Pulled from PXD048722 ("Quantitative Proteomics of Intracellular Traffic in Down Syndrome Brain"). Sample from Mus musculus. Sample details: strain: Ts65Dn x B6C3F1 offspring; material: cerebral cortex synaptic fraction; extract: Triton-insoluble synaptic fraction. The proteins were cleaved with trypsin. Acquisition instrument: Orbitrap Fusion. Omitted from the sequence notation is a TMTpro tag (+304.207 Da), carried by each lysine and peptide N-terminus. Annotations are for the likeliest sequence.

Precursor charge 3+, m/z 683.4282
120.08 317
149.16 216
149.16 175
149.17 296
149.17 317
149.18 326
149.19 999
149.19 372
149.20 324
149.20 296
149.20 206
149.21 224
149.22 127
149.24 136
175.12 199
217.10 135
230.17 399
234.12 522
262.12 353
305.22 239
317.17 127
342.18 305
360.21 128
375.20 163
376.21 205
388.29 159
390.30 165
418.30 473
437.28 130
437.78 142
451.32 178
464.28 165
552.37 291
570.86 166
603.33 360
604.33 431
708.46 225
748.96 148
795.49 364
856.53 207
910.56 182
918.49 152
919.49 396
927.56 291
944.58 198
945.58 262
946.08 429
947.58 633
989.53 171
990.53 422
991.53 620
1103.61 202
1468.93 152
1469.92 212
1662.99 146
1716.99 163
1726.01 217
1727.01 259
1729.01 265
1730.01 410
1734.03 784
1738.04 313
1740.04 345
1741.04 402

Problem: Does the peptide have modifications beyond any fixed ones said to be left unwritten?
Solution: Negative.

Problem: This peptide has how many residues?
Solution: Residue count: 14.

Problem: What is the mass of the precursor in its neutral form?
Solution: 2047.263 Da; that is (m/z − 1.00728) times 3.

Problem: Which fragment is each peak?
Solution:
m/z 451.32: y1 +K
m/z 552.37: y2 +T
m/z 708.46: y4 +GV
m/z 795.49: y5 +S
m/z 418.30: b1 +L
m/z 437.28: b5^2
m/z 570.86: b8^2 +APV
m/z 748.96: b12^2
m/z 856.53: b5-NH3
m/z 927.56: b6-NH3
m/z 464.28: b6-NH3^2
m/z 390.30: a1
m/z 305.22: whole tag
m/z 437.78: b5^2 M+1

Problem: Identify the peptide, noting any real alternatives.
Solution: LIEGRAPVISGVTK 99%

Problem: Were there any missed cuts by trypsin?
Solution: The peptide has 1, after R5.

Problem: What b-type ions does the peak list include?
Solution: b1, b5, b8 and b12.

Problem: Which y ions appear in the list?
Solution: y1, y2, y4 and y5.

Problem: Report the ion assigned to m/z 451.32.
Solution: m/z: 451.32 | Ion: y1 | Description: the last residue (K), charge 1+